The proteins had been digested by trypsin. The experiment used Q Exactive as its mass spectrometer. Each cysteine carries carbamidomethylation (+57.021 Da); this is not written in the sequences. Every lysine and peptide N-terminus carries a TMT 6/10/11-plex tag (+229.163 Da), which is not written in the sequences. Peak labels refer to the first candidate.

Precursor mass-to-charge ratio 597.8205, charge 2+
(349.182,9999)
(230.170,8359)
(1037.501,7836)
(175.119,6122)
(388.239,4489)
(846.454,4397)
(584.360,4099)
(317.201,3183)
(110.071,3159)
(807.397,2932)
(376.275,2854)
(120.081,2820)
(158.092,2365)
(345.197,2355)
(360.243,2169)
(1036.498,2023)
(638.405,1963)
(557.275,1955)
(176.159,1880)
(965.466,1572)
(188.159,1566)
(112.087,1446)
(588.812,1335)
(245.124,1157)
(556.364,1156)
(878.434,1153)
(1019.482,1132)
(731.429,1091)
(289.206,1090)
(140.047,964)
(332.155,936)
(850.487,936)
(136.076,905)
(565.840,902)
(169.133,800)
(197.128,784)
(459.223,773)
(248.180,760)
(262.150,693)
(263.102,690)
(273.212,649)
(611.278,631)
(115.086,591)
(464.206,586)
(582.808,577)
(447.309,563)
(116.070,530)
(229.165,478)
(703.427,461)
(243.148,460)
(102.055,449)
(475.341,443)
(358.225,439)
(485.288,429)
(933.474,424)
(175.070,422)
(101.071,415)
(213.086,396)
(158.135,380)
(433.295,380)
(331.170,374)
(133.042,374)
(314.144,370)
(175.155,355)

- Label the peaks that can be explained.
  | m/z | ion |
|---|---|
| 175.119 | y1 |
| 262.150 | y2 |
| 349.182 | y3 |
| 464.206 | y4 |
| 611.278 | y5 |
| 807.397 | y7 |
| 878.434 | y8 |
| 317.201 | b1 |
| 388.239 | b2 |
| 485.288 | b3 |
| 584.360 | b4 |
| 731.429 | b5 |
| 846.454 | b6 |
| 158.092 | y1-NH3 |
| 245.124 | y2-NH3 |
| 331.170 | y3-H2O |
| 332.155 | y3-NH3 |
| 289.206 | a1 |
| 360.243 | a2 |
| 556.364 | a4 |
| 703.427 | a5 |
| 588.812 | prec-H2O²⁺ |
| 169.133 | internal PV-CO |
| 175.070 | internal SS |
| 197.128 | internal PV |
| 263.102 | internal FD |
| 459.223 | internal PVFD |
| 112.087 | imm(R-NH3) |
| 120.081 | imm(F) |
| 230.170 | whole tag |

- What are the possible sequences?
  1) SAPVFDSSR, near certain

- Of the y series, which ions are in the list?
  y1, y2, y3, y4, y5, y7 and y8.

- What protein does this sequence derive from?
  CBS domain-containing protein (NEMVEDRAFT_v1g163878, A7RXK5), residues 213 to 221.

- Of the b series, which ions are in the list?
  b1, b2, b3, b4, b5 and b6.